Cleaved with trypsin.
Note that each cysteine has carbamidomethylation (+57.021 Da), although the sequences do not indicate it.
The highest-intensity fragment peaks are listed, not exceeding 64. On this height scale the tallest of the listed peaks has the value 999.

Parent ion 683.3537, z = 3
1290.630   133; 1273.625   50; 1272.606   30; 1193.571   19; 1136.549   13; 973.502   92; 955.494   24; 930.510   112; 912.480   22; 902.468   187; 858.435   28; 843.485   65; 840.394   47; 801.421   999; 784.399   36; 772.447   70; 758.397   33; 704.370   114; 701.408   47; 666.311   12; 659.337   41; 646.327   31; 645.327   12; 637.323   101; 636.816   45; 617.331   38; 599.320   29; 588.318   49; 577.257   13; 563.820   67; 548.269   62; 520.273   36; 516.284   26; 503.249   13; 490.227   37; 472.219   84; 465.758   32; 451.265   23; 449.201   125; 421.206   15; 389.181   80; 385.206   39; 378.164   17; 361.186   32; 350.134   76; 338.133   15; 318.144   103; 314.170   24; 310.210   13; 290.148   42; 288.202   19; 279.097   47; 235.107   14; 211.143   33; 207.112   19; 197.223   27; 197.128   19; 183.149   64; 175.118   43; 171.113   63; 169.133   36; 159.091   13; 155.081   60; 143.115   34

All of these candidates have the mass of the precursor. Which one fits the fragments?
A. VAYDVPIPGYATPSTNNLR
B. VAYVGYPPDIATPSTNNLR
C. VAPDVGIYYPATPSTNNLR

Option A.

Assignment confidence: confident, 99%
Annotated peaks:
mz,ion
143.115,a2
155.081,internal-PG
169.133,internal-VP-CO
171.113,b2
175.118,y1
183.149,internal-PI-CO
197.128,internal-VP
207.112,internal-AY-CO
211.143,internal-PI
235.107,internal-AY
279.097,internal-YD
288.202,y2
310.210,internal-VPI
318.144,internal-PGY
350.134,internal-AYD
378.164,internal-YDV
389.181,internal-PGYA
421.206,a4
449.201,b4
490.227,internal-PGYAT
516.284,y4
520.273,a5
548.269,b5
599.320,y5-H2O
617.331,y5
636.816,y12-H2O++
637.323,y12-NH3++
645.327,b6
704.370,y6
758.397,b7
784.399,y7-NH3
801.421,y7
902.468,y8
912.480,b9
955.494,y9-H2O
973.502,y9
1136.549,y10
1193.571,y11
1273.625,y12-NH3
1290.630,y12